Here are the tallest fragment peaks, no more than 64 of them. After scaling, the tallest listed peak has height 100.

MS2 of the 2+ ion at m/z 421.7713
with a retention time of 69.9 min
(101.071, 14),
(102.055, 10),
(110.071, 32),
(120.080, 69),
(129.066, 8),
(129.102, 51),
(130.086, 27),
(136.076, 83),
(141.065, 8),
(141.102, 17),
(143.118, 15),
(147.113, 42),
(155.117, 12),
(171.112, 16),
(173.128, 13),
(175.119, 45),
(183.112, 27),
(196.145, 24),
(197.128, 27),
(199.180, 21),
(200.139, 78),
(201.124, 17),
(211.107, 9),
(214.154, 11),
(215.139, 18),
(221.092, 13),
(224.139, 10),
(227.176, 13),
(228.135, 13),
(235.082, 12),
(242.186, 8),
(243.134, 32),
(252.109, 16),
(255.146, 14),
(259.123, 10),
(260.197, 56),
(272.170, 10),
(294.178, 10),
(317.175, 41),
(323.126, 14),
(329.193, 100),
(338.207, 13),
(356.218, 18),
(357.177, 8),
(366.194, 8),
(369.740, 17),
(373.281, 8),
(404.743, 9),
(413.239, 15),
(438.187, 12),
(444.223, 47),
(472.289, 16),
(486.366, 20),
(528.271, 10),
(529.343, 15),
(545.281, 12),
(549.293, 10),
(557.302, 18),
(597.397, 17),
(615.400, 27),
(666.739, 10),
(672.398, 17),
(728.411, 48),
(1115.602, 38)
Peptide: QVEILLK - 99%
Molecular formula: C39H71N9O11
Calculated monoisotopic mass: 841.5273 Da
Precursor error: +0.9 ppm
Matched intensity: 27%
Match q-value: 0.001
Stretches of unproven order: Q1-V2
Fragment ions: a2 200.139, y2 260.197, y1-18 129.102, y1 147.113, y1-17 130.086, y4 486.366, int(EIL) 356.218, y5-18 597.397, a1 101.071, b2 228.135, int(EIL-18) 338.207, immonium E 102.055, b2-17 211.107, b3 357.177, y3 373.281, y2-18 242.186

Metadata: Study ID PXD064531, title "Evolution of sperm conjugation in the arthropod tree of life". Proteolysis: trypsin. Spectra were acquired on Orbitrap Fusion Lumos.